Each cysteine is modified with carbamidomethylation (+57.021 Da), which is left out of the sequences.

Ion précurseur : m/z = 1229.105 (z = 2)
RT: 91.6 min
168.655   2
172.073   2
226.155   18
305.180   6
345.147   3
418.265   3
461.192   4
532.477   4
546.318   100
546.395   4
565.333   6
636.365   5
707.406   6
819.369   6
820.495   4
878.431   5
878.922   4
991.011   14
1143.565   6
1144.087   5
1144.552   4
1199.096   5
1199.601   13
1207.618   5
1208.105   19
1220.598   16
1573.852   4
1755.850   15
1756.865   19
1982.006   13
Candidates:
* (carb)-QFGTPKPCQYCNIIAAFIGTK (probable)
Modifications: carbamylation on the N-terminus
Elemental formula: C110H169N29O31S2
Intensity explained: 35%
Backbone bonds with an ion: 9 of 20
From protein: Protein FAM76B (FAM76B, Q5HYJ3)
Residues: 66-86
Organism: Homo sapiens
Ion assignments: 172.073 is b_1, 305.180 is y_3, 418.265 is y_4, 565.333 is y_5, 636.365 is y_6, 707.406 is y_7, 819.369 is b_13 2+, 820.495 is y_8, 878.431 is y_15 2+, 991.011 is y_17 2+, 1143.565 is y_20 2+, 1220.598 is p-NH3 2+, 1755.850 is y_15, 1756.865 is y_15 isotope

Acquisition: Sample: Homo sapiens. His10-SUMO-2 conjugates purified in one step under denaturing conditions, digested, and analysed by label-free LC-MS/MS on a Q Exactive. Experimental condition: strain: U2OS; treatment: untreated; time: 0 h; extract: His10-SUMO-2 conjugate purification (denaturing). The peptides result from digestion with trypsin. The method of fragmentation was HCD.